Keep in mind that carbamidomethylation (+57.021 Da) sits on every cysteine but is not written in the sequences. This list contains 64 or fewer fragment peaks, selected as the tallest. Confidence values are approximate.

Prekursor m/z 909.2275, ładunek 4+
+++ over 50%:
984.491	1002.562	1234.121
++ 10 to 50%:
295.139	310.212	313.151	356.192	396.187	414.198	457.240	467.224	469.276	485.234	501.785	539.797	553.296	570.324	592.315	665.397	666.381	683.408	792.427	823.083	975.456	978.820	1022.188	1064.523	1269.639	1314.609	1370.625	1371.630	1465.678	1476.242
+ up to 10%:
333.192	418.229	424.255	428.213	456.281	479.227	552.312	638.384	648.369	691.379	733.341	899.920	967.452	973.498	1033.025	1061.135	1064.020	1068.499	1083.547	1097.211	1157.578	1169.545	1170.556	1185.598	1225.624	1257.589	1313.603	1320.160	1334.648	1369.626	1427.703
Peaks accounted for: 295.139 internal PSQ-H2O, 310.212 b3-H2O, 313.151 internal PSQ, 356.192 internal LQN, 414.198 internal PSQT, 456.281 b4, 457.240 internal TLQN, 469.276 internal LQNI, 479.227 y4, 485.234 internal PSQTA, 501.785 y9++, 552.312 b5-H2O, 553.296 b5-NH3, 570.324 b5, 592.315 y5, 665.397 b6-H2O, 666.381 b6-NH3, 683.408 b6, 691.379 y6, 792.427 y7, 823.083 y22+++, 984.491 y27+++, 1002.562 y9, 1022.188 y28+++, 1033.025 y18++, 1083.547 y19++, 1185.598 y21++, 1234.121 y22++, 1269.639 y23++, 1320.160 y24++, 1427.703 y26++, 1476.242 y27++
Interpretation: ITLQNIPSQTAPGFTAEMKKDCSLPLTVLTCAK, 90%
Mods: only the fixed ones | Chemical formula: C158H265N41O50S3 | Monoisotopic mass: 3632.8616 Da | Matched intensity: 65% | Source protein: Cytosolic carboxypeptidase 1 (AGTPBP1, Q9UPW5) | Location: 537-569 | Protein's organism: Homo sapiens | Stretches of unproven order: I1-Q4, S8-Q9, G13-F14, A16-L24, P25-L26, T30-K33

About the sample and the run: Biological source: Homo sapiens. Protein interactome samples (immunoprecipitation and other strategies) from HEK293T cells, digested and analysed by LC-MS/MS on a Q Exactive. Conditions of this sample: strain: HEK293T; material: cells. The protease used was trypsin. Fragmented by HCD.